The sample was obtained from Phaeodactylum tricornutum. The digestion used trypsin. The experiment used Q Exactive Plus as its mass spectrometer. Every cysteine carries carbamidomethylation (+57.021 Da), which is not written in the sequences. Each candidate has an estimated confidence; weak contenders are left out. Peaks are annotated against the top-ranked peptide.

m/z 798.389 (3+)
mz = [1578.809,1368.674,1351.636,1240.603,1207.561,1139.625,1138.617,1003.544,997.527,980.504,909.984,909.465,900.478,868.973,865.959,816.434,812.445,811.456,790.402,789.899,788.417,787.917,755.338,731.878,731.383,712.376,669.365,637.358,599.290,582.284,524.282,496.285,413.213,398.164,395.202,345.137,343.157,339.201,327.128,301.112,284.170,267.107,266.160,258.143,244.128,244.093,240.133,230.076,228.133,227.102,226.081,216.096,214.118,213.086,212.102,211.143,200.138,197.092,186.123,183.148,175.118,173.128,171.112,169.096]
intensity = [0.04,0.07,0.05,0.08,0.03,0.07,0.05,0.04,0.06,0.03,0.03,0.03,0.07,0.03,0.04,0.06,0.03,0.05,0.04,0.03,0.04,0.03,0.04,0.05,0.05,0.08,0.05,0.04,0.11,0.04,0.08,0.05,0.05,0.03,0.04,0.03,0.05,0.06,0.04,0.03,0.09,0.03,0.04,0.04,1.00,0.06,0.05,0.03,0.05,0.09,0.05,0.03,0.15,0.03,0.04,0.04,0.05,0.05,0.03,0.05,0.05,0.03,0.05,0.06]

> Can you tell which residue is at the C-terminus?
Lysine [K].

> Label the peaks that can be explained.
y2 (284.170), y3 (413.213), y4 (599.290), y5 (712.376), y6 (811.456), y7 (997.527), y9 (1240.603), y10 (1368.674), y12 (1578.809), y12++ (789.899), b2 (214.118), b3 (343.157), y2-H2O (266.160), y3-H2O (395.202), y7-NH3 (980.504), y10-NH3 (1351.636), b2-NH3 (197.092), a2 (186.123), TAA internal (244.128), ADN internal (301.112), DNP internal (327.128), PLQ internal (339.201), NET internal (345.137), ADNP internal (398.164), PLQNE internal (582.284), y12++ iso1 (790.402)

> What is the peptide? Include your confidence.
VNETAADNPLQNEWVLWEHK - 0.99